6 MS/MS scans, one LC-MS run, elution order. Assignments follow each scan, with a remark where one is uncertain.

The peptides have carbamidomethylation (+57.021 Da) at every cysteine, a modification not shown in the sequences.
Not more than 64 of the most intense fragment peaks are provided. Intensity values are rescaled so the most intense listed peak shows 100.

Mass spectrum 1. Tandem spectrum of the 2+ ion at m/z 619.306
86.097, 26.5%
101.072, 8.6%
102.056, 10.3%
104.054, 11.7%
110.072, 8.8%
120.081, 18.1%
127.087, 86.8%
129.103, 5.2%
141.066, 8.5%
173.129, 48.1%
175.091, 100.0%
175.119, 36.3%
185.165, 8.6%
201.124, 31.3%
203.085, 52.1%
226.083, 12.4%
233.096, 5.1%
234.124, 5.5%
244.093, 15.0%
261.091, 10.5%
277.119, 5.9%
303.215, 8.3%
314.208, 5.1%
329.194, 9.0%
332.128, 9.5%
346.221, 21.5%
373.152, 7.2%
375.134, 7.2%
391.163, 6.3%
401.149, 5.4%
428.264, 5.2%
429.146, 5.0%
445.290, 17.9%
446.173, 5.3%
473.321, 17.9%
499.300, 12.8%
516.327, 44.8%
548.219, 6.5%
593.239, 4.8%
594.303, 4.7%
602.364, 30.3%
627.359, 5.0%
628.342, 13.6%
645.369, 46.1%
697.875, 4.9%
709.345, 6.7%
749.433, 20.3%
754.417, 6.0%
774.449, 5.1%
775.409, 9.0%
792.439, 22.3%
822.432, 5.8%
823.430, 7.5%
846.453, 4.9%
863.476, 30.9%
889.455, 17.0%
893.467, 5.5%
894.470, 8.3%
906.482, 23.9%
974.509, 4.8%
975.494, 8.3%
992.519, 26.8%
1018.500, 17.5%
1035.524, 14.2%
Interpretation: AMENFEAVK[+43.0058]R - good
Bonds covered: 8 of 9
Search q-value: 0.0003
Peaks accounted for: 175.091 -> a2, 203.085 -> b2, 645.369 -> y5, 516.327 -> y4, 175.119 -> y1, 906.482 -> y7, 792.439 -> y6, 346.221 -> y2, 120.081 -> imm(F), 445.290 -> y3, 1018.500 -> y8-NH3, 889.455 -> y7-NH3, 244.093 -> internal EN, 1035.524 -> y8, 628.342 -> y5-NH3, 499.300 -> y4-NH3, 226.083 -> internal EN-H2O, 104.054 -> imm(M), 261.091 -> internal ME, 102.056 -> imm(E), 332.128 -> b3, 775.409 -> y6-NH3, 329.194 -> y2-NH3, 375.134 -> internal MEN, 373.152 -> internal ENF-H2O, 391.163 -> internal ENF, 277.119 -> internal FE, 446.173 -> b4, 428.264 -> y3-NH3, 233.096 -> internal ME-CO, 627.359 -> y5-H2O, 429.146 -> b4-NH3, 593.239 -> b5

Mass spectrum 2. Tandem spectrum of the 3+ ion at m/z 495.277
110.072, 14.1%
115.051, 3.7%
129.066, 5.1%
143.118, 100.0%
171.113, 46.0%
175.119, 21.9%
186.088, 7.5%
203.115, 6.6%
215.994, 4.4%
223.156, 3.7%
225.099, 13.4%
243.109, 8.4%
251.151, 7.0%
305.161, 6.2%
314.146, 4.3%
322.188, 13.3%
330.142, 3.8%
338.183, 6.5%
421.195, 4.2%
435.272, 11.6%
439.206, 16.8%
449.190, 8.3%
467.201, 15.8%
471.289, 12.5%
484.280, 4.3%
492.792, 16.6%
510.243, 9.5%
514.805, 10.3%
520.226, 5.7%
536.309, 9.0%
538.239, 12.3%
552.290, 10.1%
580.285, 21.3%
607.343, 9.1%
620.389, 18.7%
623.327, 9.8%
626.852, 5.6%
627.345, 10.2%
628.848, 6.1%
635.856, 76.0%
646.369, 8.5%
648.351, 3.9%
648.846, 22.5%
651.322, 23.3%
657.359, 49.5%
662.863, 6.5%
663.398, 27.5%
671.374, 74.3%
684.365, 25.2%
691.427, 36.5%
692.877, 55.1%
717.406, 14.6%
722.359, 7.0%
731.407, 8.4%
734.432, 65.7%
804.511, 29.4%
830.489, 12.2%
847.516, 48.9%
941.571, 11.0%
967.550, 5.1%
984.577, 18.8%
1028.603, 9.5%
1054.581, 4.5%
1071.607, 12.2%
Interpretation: VAGGQSHLAGK[+43.0058]IFR - fair
Peaks accounted for: 143.118 -> a2, 734.432 -> y6, 692.877 -> y13 2+, 657.359 -> y12 2+, 847.516 -> y7, 171.113 -> b2, 663.398 -> y5, 684.365 -> y13-NH3 2+, 648.846 -> y12-NH3 2+, 175.119 -> y1, 984.577 -> y8, 492.792 -> y8 2+, 717.406 -> y6-NH3, 110.072 -> imm(H), 225.099 -> internal SH, 322.188 -> y2, 1071.607 -> y9, 830.489 -> y7-NH3, 435.272 -> y3, 536.309 -> y9 2+, 646.369 -> y5-NH3, 243.109 -> internal GGQ, 186.088 -> internal GQ, 251.151 -> internal HL, 338.183 -> internal SHL, 305.161 -> y2-NH3, 628.848 -> y11 2+, 967.550 -> y8-NH3, 129.066 -> internal AG, 1054.581 -> y9-NH3, 484.280 -> y8-NH3 2+, 314.146 -> internal AGGQ, 648.351 -> y12-H2O 2+, 330.142 -> internal GGQS, 115.051 -> internal GG, 223.156 -> internal HL-CO

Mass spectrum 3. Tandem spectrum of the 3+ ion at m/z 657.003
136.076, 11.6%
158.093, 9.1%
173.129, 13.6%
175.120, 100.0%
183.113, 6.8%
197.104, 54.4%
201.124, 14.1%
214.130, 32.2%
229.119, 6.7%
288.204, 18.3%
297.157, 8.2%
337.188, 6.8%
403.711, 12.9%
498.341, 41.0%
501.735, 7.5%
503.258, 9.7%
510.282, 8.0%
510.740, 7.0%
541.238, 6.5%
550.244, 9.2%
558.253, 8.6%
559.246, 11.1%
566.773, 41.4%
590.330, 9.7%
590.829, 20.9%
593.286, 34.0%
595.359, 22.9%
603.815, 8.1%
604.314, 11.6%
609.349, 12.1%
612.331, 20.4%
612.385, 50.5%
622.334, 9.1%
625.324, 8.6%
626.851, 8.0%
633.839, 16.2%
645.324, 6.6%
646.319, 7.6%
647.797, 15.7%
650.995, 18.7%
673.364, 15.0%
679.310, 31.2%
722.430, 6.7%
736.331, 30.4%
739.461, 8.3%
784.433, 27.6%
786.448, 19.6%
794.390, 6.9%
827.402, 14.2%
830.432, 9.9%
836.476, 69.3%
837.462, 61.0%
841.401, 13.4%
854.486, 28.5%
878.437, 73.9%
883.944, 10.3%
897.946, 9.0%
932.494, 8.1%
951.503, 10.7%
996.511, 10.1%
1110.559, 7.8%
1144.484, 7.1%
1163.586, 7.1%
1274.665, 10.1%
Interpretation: GRPAQVLDNPDGDNPIIR and a sodium ion in place of a proton (+21.982 Da), position not fixed by the fragments - good
Peaks accounted for: 175.120 -> y1, 878.437 -> y16 2+, 837.462 -> b8, 197.104 -> b2-NH3, 612.385 -> y5, 566.773 -> y10 2+, 498.341 -> y4, 593.286 -> b11 2+, 214.130 -> b2, 679.310 -> b13 2+, 736.331 -> b14 2+, 784.433 -> y7, 595.359 -> y5-NH3, 650.995 -> parent-H2O 3+, 288.204 -> y2, 201.124 -> internal LD-CO, 841.401 -> b16 2+, 609.349 -> b6, 951.503 -> b9, 158.093 -> y1-NH3, 897.946 -> b17 2+, 297.157 -> internal PAQ, 510.282 -> b5, 794.390 -> y14 2+, 722.430 -> b7, 229.119 -> internal LD

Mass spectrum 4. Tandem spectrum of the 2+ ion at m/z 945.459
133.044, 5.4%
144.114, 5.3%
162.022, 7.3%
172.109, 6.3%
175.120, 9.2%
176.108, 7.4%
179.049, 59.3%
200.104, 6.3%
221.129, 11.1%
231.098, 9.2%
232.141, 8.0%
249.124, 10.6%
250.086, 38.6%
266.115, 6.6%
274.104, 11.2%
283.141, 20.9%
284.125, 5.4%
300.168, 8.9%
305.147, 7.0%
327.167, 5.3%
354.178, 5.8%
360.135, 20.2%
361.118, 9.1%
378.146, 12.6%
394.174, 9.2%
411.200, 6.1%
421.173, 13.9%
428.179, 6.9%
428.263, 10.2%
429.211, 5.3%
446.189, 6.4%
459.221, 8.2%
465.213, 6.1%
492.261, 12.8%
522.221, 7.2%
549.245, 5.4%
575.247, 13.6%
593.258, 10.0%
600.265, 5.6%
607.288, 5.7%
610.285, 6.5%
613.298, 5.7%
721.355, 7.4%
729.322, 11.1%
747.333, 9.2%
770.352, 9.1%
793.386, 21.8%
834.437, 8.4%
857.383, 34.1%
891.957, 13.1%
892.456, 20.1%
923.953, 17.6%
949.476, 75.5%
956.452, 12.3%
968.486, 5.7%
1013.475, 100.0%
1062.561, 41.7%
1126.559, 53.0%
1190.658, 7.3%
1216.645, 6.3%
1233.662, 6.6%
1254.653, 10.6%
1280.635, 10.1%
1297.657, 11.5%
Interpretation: FTGDTAK[+43.0058]IGVSYDM[+15.9949]LGR - good
Bonds covered: 13 of 16
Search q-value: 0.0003
Peaks accounted for: 1013.475 -> y9, 949.476 -> y9-CH4SO, 1126.559 -> y10, 1062.561 -> y10-CH4SO, 857.383 -> y7, 793.386 -> y7-CH4SO, 892.456 -> y8-CH4SO, 421.173 -> b4, 575.247 -> b6-H2O, 492.261 -> y4, 956.452 -> y8, 1297.657 -> y11, 274.104 -> internal TGD, 221.129 -> a2, 249.124 -> b2, 428.263 -> y4-CH4SO, 1280.635 -> y11-NH3, 593.258 -> b6, 175.120 -> y1, 747.333 -> b7-NH3, 770.352 -> y6, 459.221 -> b9-NH3 2+, 232.141 -> y2, 522.221 -> b5, 1233.662 -> y11-CH4SO, 607.288 -> y5

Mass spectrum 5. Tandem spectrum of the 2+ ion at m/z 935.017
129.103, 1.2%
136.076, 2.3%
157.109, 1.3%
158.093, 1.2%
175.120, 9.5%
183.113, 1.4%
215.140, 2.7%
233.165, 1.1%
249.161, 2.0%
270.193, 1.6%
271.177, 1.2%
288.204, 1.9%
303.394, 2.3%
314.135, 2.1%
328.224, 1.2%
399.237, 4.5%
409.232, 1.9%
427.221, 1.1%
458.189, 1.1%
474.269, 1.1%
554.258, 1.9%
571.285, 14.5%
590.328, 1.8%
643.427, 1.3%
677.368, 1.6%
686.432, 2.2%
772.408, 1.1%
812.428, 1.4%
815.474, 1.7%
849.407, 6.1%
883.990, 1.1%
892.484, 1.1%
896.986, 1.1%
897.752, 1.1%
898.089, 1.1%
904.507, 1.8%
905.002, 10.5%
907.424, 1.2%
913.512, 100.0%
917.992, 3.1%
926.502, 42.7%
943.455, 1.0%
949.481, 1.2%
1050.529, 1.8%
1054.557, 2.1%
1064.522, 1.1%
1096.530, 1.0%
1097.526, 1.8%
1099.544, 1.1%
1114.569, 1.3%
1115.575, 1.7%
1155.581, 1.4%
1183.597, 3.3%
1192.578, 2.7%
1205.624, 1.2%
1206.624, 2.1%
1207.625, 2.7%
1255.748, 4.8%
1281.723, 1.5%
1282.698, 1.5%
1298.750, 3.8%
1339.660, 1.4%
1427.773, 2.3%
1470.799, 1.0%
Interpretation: RLEGDLQIEEVGAK[+43.0058]LR - good
Bonds covered: 8 of 15
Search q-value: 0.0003
Peaks accounted for: 926.502 -> parent-NH3 2+, 571.285 -> b5, 175.120 -> y1, 399.237 -> b3, 1298.750 -> y11, 1183.597 -> b10, 686.432 -> y6, 1054.557 -> b9, 288.204 -> y2, 554.258 -> b5-NH3, 815.474 -> y7, 270.193 -> b2, 1281.723 -> y11-NH3, 812.428 -> b7, 157.109 -> y1-H2O, 158.093 -> y1-NH3, 271.177 -> y2-NH3, 1470.799 -> y13

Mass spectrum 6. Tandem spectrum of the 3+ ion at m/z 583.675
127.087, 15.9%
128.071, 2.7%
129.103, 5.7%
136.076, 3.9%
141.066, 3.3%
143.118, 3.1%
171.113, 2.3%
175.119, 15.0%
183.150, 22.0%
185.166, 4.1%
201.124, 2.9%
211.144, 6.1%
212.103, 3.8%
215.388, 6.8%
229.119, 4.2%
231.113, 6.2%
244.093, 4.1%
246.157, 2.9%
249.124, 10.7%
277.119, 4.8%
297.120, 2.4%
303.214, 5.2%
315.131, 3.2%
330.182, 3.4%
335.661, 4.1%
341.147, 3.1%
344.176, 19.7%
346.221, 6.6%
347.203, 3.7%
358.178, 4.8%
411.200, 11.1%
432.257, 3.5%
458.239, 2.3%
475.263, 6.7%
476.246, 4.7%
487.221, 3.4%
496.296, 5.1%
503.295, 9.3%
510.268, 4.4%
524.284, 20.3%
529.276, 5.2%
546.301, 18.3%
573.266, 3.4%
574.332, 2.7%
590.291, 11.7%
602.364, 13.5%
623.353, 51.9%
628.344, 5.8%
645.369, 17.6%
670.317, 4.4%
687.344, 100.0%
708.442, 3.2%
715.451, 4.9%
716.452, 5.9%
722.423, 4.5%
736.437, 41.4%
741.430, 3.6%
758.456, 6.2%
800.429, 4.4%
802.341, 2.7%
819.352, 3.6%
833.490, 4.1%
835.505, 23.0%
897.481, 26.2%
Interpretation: [+43.0058]-LDRIVLVPIPNETAR - good
Bonds covered: 8 of 14
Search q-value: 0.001
Peaks accounted for: 687.344 -> y6, 623.353 -> b5-NH3, 736.437 -> b6-NH3, 897.481 -> y8, 835.505 -> b7-NH3, 183.150 -> internal PI-CO, 524.284 -> b4-NH3, 344.176 -> y6 2+, 175.119 -> y1, 590.291 -> y5, 411.200 -> b3-NH3, 211.144 -> internal PI, 129.103 -> a1, 476.246 -> y4, 670.317 -> y6-NH3, 800.429 -> y7, 335.661 -> y6-NH3 2+, 244.093 -> internal NE, 212.103 -> internal PN, 347.203 -> y3, 573.266 -> y5-NH3, 330.182 -> y3-NH3, 341.147 -> internal PNE, 246.157 -> y2, 458.239 -> y4-H2O

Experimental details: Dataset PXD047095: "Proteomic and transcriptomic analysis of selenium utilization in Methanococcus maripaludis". The sample was obtained from Methanococcus maripaludis. Experimental condition: strain: JJ (DSM 2067); genome: CP026606; material: cells; medium: McSe medium. Cleaved with trypsin. The instrument was Q Exactive, and the fragmentation method was HCD.